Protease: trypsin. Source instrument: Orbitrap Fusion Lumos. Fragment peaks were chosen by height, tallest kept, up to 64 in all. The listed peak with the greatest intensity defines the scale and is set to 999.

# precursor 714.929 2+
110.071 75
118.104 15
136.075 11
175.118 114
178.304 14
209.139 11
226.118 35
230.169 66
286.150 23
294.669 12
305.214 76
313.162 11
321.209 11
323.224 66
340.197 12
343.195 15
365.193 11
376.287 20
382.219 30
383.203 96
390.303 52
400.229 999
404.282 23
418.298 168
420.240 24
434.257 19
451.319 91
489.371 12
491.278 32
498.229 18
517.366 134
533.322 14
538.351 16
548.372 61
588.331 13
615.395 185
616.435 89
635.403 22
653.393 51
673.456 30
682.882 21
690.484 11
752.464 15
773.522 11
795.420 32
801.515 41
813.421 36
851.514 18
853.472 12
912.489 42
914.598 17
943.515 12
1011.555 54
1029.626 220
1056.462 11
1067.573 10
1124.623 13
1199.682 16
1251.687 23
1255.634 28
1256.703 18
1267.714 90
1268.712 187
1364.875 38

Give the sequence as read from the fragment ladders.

Given a precursor m/z of 714.929 and a charge of 2+, the neutral mass equals 1427.843 Da.

y ladder (C-terminus first), start = water + proton (19.018):
y1 175.118: +156.100 = R
y3 400.229: +225.111 = perhaps P + Q (order unknown)
y? 813.421: +413.192 = a gap that this step does not resolve
y? 912.489: +99.068 = V
y? 1011.555: +99.066 = V
Remainder from the last y ion to MH+: 417.30 = L/I with the terminal +304.21

b series (read from the N-terminus; start 1.007, a proton):
b1 418.298: +417.291 = L/I with the terminal +304.21
b2 517.366: +99.068 = V
b3 616.435: +99.069 = V
b4 673.456: +57.021 = G
b5 801.515: +128.059 = Q
b6 914.598: +113.083 = L/I
b7 1029.626: +115.028 = D
Last b -> MH+ - H2O (whole peptide): 381.21 = a gap that this step does not resolve

Combined: (+304.21)-LVVGQLD<225.111>R. These steps give only the mass of each gap. Each L may be isoleucine.

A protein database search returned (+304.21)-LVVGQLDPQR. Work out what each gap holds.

225.111 Da is PQ, whose residues add up to 225.111.
Calculated mass 1427.842 Da; observed 1427.843 Da.

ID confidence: almost certain, 99%
What each peak is: 175.118 -> y(1) | 226.118 -> int(PQ) | 286.150 -> y(2)-17 | 305.214 -> intact tag | 382.219 -> y(3)-18 | 383.203 -> y(3)-17 | 390.303 -> a(1) | 400.229 -> y(3) | 418.298 -> b(1) | 489.371 -> a(2) | 498.229 -> y(4)-17 | 517.366 -> b(2) | 616.435 -> b(3) | 673.456 -> b(4) | 773.522 -> a(5) | 801.515 -> b(5) | 813.421 -> y(7) | 912.489 -> y(8) | 914.598 -> b(6) | 1011.555 -> y(9) | 1029.626 -> b(7)